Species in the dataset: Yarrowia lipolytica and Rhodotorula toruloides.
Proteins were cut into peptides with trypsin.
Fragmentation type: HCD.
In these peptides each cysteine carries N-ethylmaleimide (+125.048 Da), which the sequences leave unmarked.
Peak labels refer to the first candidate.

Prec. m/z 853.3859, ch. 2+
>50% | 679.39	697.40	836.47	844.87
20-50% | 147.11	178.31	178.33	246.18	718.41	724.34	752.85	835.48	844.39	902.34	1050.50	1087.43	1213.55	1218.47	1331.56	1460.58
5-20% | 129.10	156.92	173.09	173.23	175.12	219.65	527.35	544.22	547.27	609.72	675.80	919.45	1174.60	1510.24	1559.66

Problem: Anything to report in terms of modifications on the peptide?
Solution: No modifications to list.

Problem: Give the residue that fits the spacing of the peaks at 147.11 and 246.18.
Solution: The interval measures 99.07 and matches valine (V), residue mass 99.07.

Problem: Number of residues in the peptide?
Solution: Number of residues: 15.

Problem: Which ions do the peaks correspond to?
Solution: y(1)-18 129.10 | y(1) 147.11 | y(2) 246.18 | b(10)^2 544.22 | y(11)^2 675.80 | y(12)^2 724.34 | y(13)^2 752.85 | prec-18^2 844.39 | prec-17^2 844.87 | b(8) 902.34 | y(8) 919.45 | y(9) 1050.50 | b(10) 1087.43 | y(10) 1213.55 | b(11) 1218.47 | b(12) 1331.56 | b(13) 1460.58 | b(14) 1559.66

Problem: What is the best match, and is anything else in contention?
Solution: NSGPHYMDGQMLEVK [0.99]

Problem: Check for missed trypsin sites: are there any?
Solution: Zero missed sites.

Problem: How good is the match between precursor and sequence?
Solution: The calculated m/z comes out at 853.3873, for an error of -1.6 ppm.

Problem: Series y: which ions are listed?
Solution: y1, y2, y8, y9, y10, y11, y12 and y13.

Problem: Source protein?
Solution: RRM domain-containing protein (AAT19DRAFT_10588, A0A2S9ZZ51, Rhodotorula toruloides), residues 263 to 277.